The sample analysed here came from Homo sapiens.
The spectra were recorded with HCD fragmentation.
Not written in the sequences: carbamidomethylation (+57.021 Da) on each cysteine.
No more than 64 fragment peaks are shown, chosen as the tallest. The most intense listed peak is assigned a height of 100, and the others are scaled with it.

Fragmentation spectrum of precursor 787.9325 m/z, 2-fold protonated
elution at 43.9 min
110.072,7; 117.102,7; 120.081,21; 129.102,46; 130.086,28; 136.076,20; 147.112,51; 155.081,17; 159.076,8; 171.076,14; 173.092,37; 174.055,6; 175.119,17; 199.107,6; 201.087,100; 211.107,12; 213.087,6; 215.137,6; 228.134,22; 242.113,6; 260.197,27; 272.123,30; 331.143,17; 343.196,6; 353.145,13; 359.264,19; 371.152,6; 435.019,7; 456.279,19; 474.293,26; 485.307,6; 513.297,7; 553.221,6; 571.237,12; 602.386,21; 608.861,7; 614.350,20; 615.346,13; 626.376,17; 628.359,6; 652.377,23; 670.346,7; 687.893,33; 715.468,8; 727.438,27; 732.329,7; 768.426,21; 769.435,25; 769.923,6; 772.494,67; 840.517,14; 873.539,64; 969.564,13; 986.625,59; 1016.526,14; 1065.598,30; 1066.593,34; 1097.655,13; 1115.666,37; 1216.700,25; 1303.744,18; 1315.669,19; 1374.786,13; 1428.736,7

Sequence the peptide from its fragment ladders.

The precursor's neutral mass is 1573.850 Da, given m/z 787.9325 and charge 2+.

Beginning at water plus a proton (19.018), read the y ions from the C-terminus:
y1 147.112: +128.094 = K
y2 260.197: +113.085 = L/I
y3 359.264: +99.067 = V
y4 474.293: +115.029 = D
y5 602.386: +128.093 = K
y6 715.468: +113.082 = L/I
y7 772.494: +57.026 = G
y8 873.539: +101.045 = T
y9 986.625: +113.086 = L/I
y10 1115.666: +129.041 = E
y11 1216.700: +101.034 = T
y12 1303.744: +87.044 = S
y13 1374.786: +71.042 = A
End of the y ladder to MH+: 200.07 = a gap that could be A + E

From a start of one proton (1.007), the b ions read from the N-terminal end:
b2 201.087: +200.080 = a gap that could be A + E
b3 272.123: +71.036 = A
b 1315.669: +1043.546 = a gap that this step does not resolve
The gap from the last b ion to the whole peptide (MH+, less water) is 241.18, which corresponds to a gap that could be K + L/I

Together the steps give [200.080]ASTELTGLKDVLK, with each open stretch written as its mass. Any L could be I.

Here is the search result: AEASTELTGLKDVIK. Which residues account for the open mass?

AE weighs 200.080, for the gap of 200.080.
Whole peptide: calculated 1573.856 Da, measured 1573.850.

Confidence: 0.99
Marked peaks:
201.09: b2
772.49: y7
873.54: y8
986.63: y9
147.11: y1
129.10: y1-H2O
1115.67: y10
173.09: a2
687.89: y13++
272.12: b3
130.09: y1-NH3
260.20: y2
474.29: y4
1216.70: y11
652.38: y12++
602.39: y5
359.26: y3
1315.67: b13
456.28: y4-H2O
1303.74: y12
1097.66: y10-H2O
1374.79: y13
571.24: b6-H2O
159.08: AS internal
715.47: y6
608.86: y11++
343.20: KDV internal
485.31: y9-NH3++
215.14: LT internal